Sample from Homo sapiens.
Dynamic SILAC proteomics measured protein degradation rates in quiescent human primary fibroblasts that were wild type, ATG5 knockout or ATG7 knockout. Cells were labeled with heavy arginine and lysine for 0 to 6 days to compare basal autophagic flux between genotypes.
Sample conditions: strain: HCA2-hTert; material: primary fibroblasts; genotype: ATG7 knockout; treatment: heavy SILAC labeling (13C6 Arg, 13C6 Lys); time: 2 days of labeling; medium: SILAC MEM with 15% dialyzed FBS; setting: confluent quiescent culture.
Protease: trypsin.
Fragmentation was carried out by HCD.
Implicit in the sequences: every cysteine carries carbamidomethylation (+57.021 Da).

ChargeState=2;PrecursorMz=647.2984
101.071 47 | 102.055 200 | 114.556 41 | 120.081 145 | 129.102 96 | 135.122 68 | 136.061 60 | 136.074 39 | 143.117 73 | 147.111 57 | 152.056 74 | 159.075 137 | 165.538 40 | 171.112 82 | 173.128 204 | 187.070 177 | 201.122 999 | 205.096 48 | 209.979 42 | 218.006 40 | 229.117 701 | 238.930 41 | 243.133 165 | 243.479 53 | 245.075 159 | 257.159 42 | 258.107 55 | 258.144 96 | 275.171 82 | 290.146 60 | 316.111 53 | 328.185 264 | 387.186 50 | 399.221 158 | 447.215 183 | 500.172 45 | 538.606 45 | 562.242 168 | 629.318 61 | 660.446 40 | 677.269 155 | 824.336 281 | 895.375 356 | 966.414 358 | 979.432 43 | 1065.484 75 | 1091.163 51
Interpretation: DLVAAFDN[Deamidated]GDQK
Probability: 0.99
PTMs: deamidation on N8; Theoretical neutral mass: 1292.5885 Da; Error: -4.8 ppm; Species: Homo sapiens; Precursor neutral mass: 1292.582 Da; Order not shown by the fragments: D1-L2, G9-D10
Fragment annotation:
| m/z | ion |
|---|---|
| 101.071 | Imm-Q |
| 120.081 | Imm-F |
| 129.102 | y1-H2O |
| 143.117 | VA-CO internal |
| 147.111 | y1 |
| 171.112 | VA internal |
| 201.122 | a2 |
| 229.117 | b2 |
| 257.159 | y2-H2O |
| 258.144 | y2-NH3 |
| 275.171 | y2 |
| 290.146 | AAF internal |
| 328.185 | b3 |
| 399.221 | b4 |
| 447.215 | y4 |
| 562.242 | y5 |
| 677.269 | y6 |
| 824.336 | y7 |
| 895.375 | y8 |
| 966.414 | y9 |
| 1065.484 | y10 |